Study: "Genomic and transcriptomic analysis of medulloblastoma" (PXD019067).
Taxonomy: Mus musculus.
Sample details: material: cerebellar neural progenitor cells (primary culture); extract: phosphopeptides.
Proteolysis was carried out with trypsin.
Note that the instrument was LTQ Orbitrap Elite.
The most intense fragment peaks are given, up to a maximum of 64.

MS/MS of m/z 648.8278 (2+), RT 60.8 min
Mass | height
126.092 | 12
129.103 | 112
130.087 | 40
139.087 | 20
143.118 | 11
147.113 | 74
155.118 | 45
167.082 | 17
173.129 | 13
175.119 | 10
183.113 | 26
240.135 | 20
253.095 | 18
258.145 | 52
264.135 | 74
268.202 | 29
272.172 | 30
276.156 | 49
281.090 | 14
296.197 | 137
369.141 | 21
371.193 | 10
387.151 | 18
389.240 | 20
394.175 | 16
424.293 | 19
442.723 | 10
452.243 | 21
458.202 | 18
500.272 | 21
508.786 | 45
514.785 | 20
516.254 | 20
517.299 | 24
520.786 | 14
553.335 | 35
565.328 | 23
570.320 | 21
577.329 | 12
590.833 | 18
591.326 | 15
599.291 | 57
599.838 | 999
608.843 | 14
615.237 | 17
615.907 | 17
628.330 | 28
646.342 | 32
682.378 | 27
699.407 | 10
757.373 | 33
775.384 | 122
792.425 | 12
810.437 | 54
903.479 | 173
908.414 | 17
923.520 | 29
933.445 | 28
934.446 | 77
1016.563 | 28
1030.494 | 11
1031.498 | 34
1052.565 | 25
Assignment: S[+79.9663]LLKEEQLEK (99%)
PTMs: phosphorylation on S1
Mass error: +2.8 ppm
Intensity explained: 77%
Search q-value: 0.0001
Protein: Protein PIMREG (Pimreg, Q8BFY7)
Residues: 16-25
Ion assignments:
129.103 → y(1)-H2O
130.087 → y(1)-NH3
147.113 → y(1)
183.113 → b(2)-H3PO4
253.095 → a(2)
258.145 → y(2)-H2O
276.156 → y(2)
281.090 → b(2)
296.197 → b(3)-H3PO4
369.141 → internal-EEQ-H2O
371.193 → internal-EQL
387.151 → internal-EEQ
389.240 → y(3)
394.175 → b(3)
424.293 → b(4)-H3PO4
452.243 → y(7) 2+
500.272 → y(4)-NH3
508.786 → y(8) 2+
517.299 → y(4)
553.335 → b(5)-H3PO4
565.328 → y(9) 2+
599.838 → p-H3PO4 2+
628.330 → y(5)-H2O
646.342 → y(5)
682.378 → b(6)-H3PO4
757.373 → y(6)-H2O
775.384 → y(6)
810.437 → b(7)-H3PO4
903.479 → y(7)
908.414 → b(7)
923.520 → b(8)-H3PO4
1016.563 → y(8)
1052.565 → b(9)-H3PO4